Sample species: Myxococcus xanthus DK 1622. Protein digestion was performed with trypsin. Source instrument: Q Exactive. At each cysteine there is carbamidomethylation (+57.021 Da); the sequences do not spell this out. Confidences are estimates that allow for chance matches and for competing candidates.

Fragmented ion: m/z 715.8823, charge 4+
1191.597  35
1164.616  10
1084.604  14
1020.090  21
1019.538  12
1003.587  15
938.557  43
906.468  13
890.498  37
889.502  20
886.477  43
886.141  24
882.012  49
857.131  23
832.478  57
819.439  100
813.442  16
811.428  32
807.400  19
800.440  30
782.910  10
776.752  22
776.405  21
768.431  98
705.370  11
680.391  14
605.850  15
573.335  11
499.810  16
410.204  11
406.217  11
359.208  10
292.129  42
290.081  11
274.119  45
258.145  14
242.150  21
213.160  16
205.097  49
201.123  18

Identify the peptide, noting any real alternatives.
{"GFSLGACEYLVKPVEPDRLVEVVQR": "near certain"}

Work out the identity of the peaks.
m/z 819.439: y21³⁺
m/z 768.431: y13²⁺
m/z 832.478: y14²⁺
m/z 205.097: b2
m/z 882.012: y15²⁺
m/z 274.119: b3-H2O
m/z 938.557: y16²⁺
m/z 886.477: y23³⁺ M+1
m/z 292.129: b3
m/z 886.141: y23³⁺
m/z 857.131: y22³⁺
m/z 776.752: y19³⁺
m/z 1020.090: y17²⁺
m/z 242.150: int. LGA
m/z 201.123: int. SL
m/z 499.810: y8²⁺
m/z 213.160: int. LV
m/z 605.850: y10²⁺
m/z 1084.604: y18²⁺
m/z 680.391: y17³⁺
m/z 258.145: int. SLG
m/z 290.081: int. CE
m/z 1164.616: y19²⁺

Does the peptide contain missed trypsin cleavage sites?
1 missed, following R18.